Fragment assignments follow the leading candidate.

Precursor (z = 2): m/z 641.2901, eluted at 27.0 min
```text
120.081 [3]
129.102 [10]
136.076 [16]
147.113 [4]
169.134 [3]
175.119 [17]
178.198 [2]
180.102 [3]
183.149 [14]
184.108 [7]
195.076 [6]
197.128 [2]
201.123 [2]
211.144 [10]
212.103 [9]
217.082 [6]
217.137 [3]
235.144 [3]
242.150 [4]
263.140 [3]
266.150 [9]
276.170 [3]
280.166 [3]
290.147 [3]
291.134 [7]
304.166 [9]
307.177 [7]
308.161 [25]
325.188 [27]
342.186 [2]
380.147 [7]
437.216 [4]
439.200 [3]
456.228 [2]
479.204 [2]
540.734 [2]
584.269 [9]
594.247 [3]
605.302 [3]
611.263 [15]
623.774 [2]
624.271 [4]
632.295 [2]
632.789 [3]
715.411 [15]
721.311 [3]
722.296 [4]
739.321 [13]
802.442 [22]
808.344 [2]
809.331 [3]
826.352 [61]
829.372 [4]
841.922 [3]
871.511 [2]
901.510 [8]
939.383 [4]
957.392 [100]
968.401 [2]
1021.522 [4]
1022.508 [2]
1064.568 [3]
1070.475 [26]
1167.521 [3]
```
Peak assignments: y7 (957.39); y6 (826.35); b3 (325.19); y8 (1070.48); b3-NH3 (308.16); y1 (175.12); y4 (611.26); internal PI-CO (183.15); y5 (739.32); internal PI (211.14); b2 (212.10); y9^2 (584.27); b3-H2O (307.18); a2 (184.11); b2-NH3 (195.08); y7-H2O (939.38); y3 (437.22); y5-NH3 (722.30); F immonium (120.08); y6-NH3 (809.33); y2 (290.15); b4-NH3 (439.20); y5-H2O (721.31); y9 (1167.52); b4 (456.23); y7^2 (479.20); y6-H2O (808.34); internal PIM (342.19)
Likeliest peptide: NPIMSQC[Propionamide]FDR (prob. 90%)
PTMs: propionamide on C7
Formula: C53H84N16O17S2
Mass error: +1.1 ppm
Backbone bonds with an ion: 9 of 9
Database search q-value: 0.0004
Organism: Homo sapiens
Neutral mass: 1280.566 Da
Residues whose order the peaks leave open: none

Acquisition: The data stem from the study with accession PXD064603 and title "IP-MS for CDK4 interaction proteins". Origin (species): Homo sapiens. Recorded for this sample: strain: HEK-293T; material: cells; genotype: Flag-CDK4 overexpression; treatment: anti-Flag immunoprecipitation; time: 48 h after transfection; extract: Flag M2-agarose pull-down, SDS-PAGE. The protease here was trypsin. Measured on Orbitrap Fusion Lumos (HCD).